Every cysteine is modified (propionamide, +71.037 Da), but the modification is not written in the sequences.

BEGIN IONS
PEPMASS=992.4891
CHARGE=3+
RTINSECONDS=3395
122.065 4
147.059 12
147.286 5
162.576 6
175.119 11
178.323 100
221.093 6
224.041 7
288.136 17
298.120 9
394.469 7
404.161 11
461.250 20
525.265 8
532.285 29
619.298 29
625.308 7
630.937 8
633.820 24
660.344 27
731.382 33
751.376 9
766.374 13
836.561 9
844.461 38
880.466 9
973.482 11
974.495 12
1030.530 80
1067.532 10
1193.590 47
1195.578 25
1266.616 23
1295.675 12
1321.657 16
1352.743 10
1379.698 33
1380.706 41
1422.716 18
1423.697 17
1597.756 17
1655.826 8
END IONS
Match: EWAANRPELQALCTQYGELAQAGTQR (99%)
Monoisotopic mass: 2974.4356 Da
Mass error: +3.3 ppm
Explained intensity: 67%
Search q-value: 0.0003
Observed mass: 2974.445 Da
Residues the ladder does not order: W2-L9, G17-E18, G23-Q25
Assignments: y1 = 175.12, YG internal = 221.09, a2 = 288.14, b2-H2O = 298.12, CTQ internal = 404.16, y4 = 461.25, b9-H2O++ = 525.27, y5 = 532.29, b11-NH3++ = 625.31, b11++ = 633.82, y6 = 660.34, y7 = 731.38, y8 = 844.46, b16++ = 973.48, y10 = 1030.53, b9 = 1067.53, y11 = 1193.59, b10 = 1195.58, b11 = 1266.62, y12 = 1321.66, b12 = 1379.70, b12 isotope = 1380.71, y13 = 1422.72, y25++ = 1423.70

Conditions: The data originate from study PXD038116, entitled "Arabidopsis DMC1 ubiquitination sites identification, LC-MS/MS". Conditions of this sample: organism: Arabidopsis thaliana; material: recombinant DMC1 protein purified from Escherichia coli; treatment: in vitro ubiquitination assay. The enzyme used for digestion was trypsin. The mass spectrometer used for acquisition was Orbitrap Fusion Lumos.